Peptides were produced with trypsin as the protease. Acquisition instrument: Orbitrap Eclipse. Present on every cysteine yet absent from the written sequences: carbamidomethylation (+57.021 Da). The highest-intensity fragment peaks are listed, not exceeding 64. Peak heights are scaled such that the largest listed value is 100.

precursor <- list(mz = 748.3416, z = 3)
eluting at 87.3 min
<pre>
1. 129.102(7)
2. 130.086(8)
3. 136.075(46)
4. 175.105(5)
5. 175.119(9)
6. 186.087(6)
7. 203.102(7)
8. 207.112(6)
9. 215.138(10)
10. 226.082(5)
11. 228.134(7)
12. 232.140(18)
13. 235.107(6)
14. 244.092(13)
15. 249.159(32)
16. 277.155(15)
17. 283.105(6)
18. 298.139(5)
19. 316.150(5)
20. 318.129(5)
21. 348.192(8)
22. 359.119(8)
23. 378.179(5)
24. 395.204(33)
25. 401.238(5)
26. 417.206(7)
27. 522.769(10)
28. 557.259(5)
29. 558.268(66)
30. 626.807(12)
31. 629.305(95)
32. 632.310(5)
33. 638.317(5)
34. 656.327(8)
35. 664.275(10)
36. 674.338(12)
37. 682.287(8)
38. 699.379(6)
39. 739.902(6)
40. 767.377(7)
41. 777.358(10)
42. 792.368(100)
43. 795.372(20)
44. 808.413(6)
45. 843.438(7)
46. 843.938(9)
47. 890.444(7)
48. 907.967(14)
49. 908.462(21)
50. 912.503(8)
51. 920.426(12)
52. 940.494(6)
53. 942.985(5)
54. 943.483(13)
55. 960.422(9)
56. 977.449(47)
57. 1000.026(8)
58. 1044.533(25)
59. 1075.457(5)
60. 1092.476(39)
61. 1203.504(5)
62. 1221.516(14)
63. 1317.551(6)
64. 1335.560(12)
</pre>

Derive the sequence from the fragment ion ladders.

Precursor m/z 748.3416 at 3+ works out to 2242.003 Da neutral mass.

y ions read from the C-terminal end; the starting point is water plus a proton (19.018):
y1 175.119: +156.101 = R
y2 232.140: +57.021 = G
y3 395.204: +163.064 = Y
y4 558.268: +163.064 = Y
y5 629.305: +71.037 = A
y6 792.368: +163.063 = Y
y7 920.426: +128.058 = Q
y8 977.449: +57.023 = G
y9 1092.476: +115.027 = D
y10 1221.516: +129.040 = E
y11 1335.560: +114.044 = N
Remaining mass between the last y ion and MH+: 907.45 = unidentified residues

b series | from N-terminus | start H+ (1.007):
b2 277.155: +276.148 = a gap that could be L/I + Y
b3 348.192: +71.037 = A
b 682.287: +334.095 = unidentified residues
b 795.372: +113.085 = L/I
b 908.462: +113.090 = L/I

So far the sequence reads (276.148 Da)A(334.095 Da)LLNEDGQYAYYGR, with masses in place of the unread parts. Leu and Ile weigh the same, so both are written L.

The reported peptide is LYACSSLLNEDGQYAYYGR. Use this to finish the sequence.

276.148: LY, 276.147 by calculation
334.095: C(+57.02)SS, 334.095 by calculation
The peptide's calculated mass is 2242.000 Da.

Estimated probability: 99%
Annotation:
y6: 792.368
y5: 629.305
y4: 558.268
y8: 977.449
immonium Y: 136.075
y9: 1092.476
y3: 395.204
a2: 249.159
b8: 908.462
b7: 795.372
y2: 232.140
b2: 277.155
y10: 1221.516
internal-NE: 244.092
y11: 1335.560
y7: 920.426
b7-18: 777.358
b6-18: 664.275
y1: 175.119
y8-17: 960.422
internal-NED: 359.119
b6: 682.287
b3: 348.192
b8-18: 890.444
a7: 767.377
internal-LN: 228.134
y11-18: 1317.551
internal-YA-28: 207.112
internal-YA: 235.107
internal-GQ: 186.087
internal-NE-18: 226.082
y3-17: 378.179
internal-SSLL: 401.238
y9-17: 1075.457
y10-18: 1203.504